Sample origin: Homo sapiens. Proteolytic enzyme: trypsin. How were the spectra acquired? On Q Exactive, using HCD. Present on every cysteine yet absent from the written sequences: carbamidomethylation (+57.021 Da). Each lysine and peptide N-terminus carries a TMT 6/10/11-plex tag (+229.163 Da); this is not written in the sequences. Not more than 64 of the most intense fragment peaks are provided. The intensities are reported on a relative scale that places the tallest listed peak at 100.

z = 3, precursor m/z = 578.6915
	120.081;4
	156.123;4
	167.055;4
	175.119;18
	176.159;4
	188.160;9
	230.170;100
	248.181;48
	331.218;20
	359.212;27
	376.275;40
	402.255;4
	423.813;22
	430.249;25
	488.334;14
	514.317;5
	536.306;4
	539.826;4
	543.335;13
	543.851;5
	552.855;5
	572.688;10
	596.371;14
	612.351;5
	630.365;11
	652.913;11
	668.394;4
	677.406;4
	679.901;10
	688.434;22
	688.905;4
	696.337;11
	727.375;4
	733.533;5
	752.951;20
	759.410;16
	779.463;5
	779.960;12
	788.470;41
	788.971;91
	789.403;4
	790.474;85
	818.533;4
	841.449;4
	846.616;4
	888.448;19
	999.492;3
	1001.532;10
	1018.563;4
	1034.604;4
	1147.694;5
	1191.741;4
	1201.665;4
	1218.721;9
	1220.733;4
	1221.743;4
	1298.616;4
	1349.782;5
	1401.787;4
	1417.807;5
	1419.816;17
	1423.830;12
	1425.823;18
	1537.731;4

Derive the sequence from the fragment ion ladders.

Precursor neutral mass is 1733.053 Da (m/z 578.6915, charge state 3+).

y series, read from the C-terminus, beginning at water plus a proton (19.018):
y1 376.275: +357.257 = K(+229.16)
y2 733.533: +357.258 = K(+229.16)
y3 846.616: +113.083 = L/I
y ion 1191.741: +345.125 = a stretch of undetermined residues
Subtract the last y ion from the whole peptide (MH+): 542.32 = a stretch of undetermined residues

The b series goes from the N-terminus, and its starting value is a proton (1.007):
b1 359.212: +358.205 = E with the terminal +229.16
b2 430.249: +71.037 = A
b3 543.335: +113.086 = L/I
b4 630.365: +87.030 = S
b5 759.410: +129.045 = E
b6 888.448: +129.038 = E
b7 1001.532: +113.084 = L/I
Going from the last b ion to the whole peptide (MH+ minus water): 714.52 = a mass that would fit K(+229.16) + K(+229.16)

The peptide in the match is EALSEEIKK, at 1733.054 Da by calculation. Caveat: nothing in these steps tells L from I.

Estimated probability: 99%
Annotation: {"intact tag": 230.170, "a1": 331.218, "b1": 359.212, "y1": 376.275, "a2": 402.255, "y3++": 423.813, "b2": 430.249, "y4++": 488.334, "b3": 543.335, "y5-H2O++": 543.851, "y5++": 552.855, "precursor-H2O+++": 572.688, "y6++": 596.371, "b4-H2O": 612.351, "b4": 630.365, "y7++": 652.913, "b8++": 679.901, "y8++": 688.434, "y2": 733.533, "b5": 759.410, "y3": 846.616, "b6": 888.448, "b7": 1001.532, "y6": 1191.741}